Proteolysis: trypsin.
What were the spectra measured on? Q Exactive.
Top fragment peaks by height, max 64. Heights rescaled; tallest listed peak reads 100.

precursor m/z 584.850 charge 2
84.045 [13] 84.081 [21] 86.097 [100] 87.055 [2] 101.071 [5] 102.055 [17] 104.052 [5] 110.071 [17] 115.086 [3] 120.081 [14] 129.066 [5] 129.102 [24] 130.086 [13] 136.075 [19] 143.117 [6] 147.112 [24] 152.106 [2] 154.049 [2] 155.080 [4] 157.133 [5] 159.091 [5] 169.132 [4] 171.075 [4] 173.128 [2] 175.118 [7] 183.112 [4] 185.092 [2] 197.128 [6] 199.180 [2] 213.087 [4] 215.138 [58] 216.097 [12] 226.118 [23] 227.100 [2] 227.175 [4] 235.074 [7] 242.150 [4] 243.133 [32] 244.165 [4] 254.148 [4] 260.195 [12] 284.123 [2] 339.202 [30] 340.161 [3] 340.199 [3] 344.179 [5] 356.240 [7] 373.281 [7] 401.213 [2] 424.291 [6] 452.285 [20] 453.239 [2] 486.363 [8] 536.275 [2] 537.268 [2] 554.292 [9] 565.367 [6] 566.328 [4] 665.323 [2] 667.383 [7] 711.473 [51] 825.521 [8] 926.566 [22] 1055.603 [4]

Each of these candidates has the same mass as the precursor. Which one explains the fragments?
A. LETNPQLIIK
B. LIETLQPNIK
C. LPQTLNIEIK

The answer is LETNPQLIIK, option A.

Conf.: 99%
Fragment ions: 84.045 -> imm E-H2O | 84.081 -> imm K-NH3 | 86.097 -> imm L/I | 87.055 -> imm N | 101.071 -> imm Q | 102.055 -> imm E | 129.102 -> y1-H2O | 130.086 -> y1-NH3 | 147.112 -> y1 | 199.180 -> int LI-CO | 215.138 -> a2 | 216.097 -> int TN | 226.118 -> int PQ | 227.175 -> int LI | 242.150 -> int QL | 243.133 -> b2 | 260.195 -> y2 | 339.202 -> int PQL | 340.161 -> int NPQ | 344.179 -> b3 | 356.240 -> y6²⁺ | 373.281 -> y3 | 452.285 -> int PQLI | 486.363 -> y4 | 537.268 -> b5-H2O | 565.367 -> int PQLII | 665.323 -> b6-H2O | 711.473 -> y6 | 825.521 -> y7 | 926.566 -> y8 | 1055.603 -> y9